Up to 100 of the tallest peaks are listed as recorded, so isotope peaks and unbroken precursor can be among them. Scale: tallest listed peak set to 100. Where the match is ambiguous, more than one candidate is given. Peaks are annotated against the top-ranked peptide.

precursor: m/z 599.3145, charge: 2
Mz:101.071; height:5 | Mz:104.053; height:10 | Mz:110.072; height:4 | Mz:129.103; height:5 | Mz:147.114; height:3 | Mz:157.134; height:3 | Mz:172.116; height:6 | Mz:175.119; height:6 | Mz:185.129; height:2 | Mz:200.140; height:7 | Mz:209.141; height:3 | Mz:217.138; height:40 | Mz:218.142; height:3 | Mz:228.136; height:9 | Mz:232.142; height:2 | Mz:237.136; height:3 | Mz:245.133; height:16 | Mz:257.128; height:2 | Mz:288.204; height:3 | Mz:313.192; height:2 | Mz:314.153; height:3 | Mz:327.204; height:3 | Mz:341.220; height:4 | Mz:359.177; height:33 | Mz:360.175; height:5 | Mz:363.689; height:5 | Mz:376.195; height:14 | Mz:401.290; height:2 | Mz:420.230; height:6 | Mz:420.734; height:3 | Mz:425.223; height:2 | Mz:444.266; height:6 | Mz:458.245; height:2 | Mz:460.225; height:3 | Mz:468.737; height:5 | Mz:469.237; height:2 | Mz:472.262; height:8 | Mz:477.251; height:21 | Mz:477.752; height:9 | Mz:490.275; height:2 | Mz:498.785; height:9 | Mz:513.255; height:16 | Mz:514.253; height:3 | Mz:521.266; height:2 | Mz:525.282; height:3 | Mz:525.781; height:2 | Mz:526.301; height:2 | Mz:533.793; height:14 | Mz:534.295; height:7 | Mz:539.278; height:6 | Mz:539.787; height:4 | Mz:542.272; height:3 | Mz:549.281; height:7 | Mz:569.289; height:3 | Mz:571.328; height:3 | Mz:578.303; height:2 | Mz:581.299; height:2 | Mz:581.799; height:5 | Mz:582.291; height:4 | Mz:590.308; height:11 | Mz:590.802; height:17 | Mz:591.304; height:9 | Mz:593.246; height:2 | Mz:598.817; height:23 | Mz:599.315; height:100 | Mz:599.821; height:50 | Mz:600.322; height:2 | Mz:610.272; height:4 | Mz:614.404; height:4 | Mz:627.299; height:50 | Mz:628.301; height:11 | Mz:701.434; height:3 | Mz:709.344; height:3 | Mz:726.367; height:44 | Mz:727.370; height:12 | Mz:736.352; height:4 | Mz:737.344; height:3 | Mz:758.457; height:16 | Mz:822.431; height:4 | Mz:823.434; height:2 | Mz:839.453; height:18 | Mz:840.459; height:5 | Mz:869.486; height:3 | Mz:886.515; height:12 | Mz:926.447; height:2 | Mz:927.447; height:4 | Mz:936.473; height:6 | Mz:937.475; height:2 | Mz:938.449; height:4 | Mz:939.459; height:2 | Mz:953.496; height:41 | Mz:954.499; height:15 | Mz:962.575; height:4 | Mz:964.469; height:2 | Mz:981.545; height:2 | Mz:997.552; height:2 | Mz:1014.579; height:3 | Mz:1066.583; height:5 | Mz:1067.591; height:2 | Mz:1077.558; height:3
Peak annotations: 175.119 y1 +R, 232.142 y2 +G, 376.195 y4 +GS, 513.255 y5 +H, 627.299 y6 +N, 314.153 y6^2, 726.367 y7 +V, 363.689 y7^2, 839.453 y8 +L, 420.230 y8^2, 953.496 y9 +N, 477.251 y9^2, 1066.583 y10 +L, 533.793 y10^2, 245.133 b2 +ML, 359.177 b3 +N, 472.262 b4 +L, 571.328 b5 +V, 822.431 b7 +NH, 610.272 y6-17, 709.344 y7-17, 936.473 y9-17, 468.737 y9-17^2, 525.282 y10-17^2, 217.138 a2, 444.266 a4, 590.308 precursor-18^2, 590.802 precursor-17^2, 599.315 precursor^2, 200.140 int(LN-28), 228.136 int(LN), 327.204 int(NLV), 341.220 int(LNL), 104.053 immonium M, 110.072 immonium H, 218.142 a2 isotope, 420.734 y8^2 isotope, 469.237 y9-17^2 isotope, 477.752 y9^2 isotope, 525.781 y10-17^2 isotope, 534.295 y10^2 isotope, 591.304 precursor-17^2 isotope, 599.821 precursor^2 isotope, 600.322 precursor^2 2nd isotope, 628.301 y6 isotope, 727.370 y7 isotope, 823.434 b7 isotope, 840.459 y8 isotope, 937.475 y9-17 isotope, 954.499 y9 isotope, 1067.591 y10 isotope
Candidates: {"MLNLVNHGSGR": "99%"}
Modifications: none
Elemental formula: C49H84N18O15S
Precursor error: +5.0 ppm
Intensity explained: 77%
Neutral mass: 1196.614 Da
Probable second peptide in the scan: IAQQGSGGVIIR, 2+, precursor 599.85. Ions: 185.129 b2, 288.204 y2, 401.290 y3, 614.404 y6, 701.434 y7, 758.457 y8, 886.515 y9, 1014.579 y10

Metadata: Sample conditions: material: cells; genotype: wild type; treatment: electron donor: methanol; dose: 20 mM; medium: sulfate basal medium with cobalt and vitamin B12; time: mid-exponential phase. Proteins were cut into peptides with trypsin. The instrument in this experiment was Orbitrap Exploris 480; ions were fragmented by HCD.